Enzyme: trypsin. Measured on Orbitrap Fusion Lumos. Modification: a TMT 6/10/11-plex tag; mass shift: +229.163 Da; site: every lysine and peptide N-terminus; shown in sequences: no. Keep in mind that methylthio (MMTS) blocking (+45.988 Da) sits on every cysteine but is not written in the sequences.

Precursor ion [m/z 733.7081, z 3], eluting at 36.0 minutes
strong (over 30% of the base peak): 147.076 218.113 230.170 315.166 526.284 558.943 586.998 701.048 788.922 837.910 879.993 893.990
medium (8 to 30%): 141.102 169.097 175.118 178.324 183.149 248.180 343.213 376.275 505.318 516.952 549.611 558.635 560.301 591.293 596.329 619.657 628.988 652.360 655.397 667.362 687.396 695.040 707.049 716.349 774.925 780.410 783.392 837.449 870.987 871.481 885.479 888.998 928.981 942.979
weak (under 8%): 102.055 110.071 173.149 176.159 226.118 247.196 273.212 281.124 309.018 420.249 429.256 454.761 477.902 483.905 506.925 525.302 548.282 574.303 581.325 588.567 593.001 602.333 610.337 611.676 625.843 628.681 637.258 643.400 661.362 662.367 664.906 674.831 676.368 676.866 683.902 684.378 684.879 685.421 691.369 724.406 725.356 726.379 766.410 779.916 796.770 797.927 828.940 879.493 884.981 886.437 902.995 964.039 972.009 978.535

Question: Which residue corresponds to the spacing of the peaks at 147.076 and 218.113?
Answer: That is a gap of 71.037, so it matches alanine (A) (residue mass 71.037).

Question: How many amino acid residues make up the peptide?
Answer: Number of residues: 18.

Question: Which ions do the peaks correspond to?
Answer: [(147.076, "y1"), (218.113, "y2"), (315.166, "y3"), (525.302, "y5"), (685.421, "b4"), (343.213, "b4(2+)"), (420.249, "b6(2+)"), (674.831, "b10(2+)"), (725.356, "b11(2+)"), (837.910, "b13(2+)"), (886.437, "b14(2+)"), (942.979, "b15(2+)"), (454.761, "b7-98(2+)"), (625.843, "b10-98(2+)"), (676.368, "b11-98(2+)"), (716.349, "b11-18(2+)"), (788.922, "b13-98(2+)"), (837.449, "b14-98(2+)"), (893.990, "b15-98(2+)"), (701.048, "precursor-98(3+)"), (102.055, "Imm-E"), (230.170, "intact tag"), (676.866, "b11-98(2+) 13C")]

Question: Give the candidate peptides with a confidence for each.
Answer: GLERPGS(ph)GRETPQPIPAQ (prob. 98%)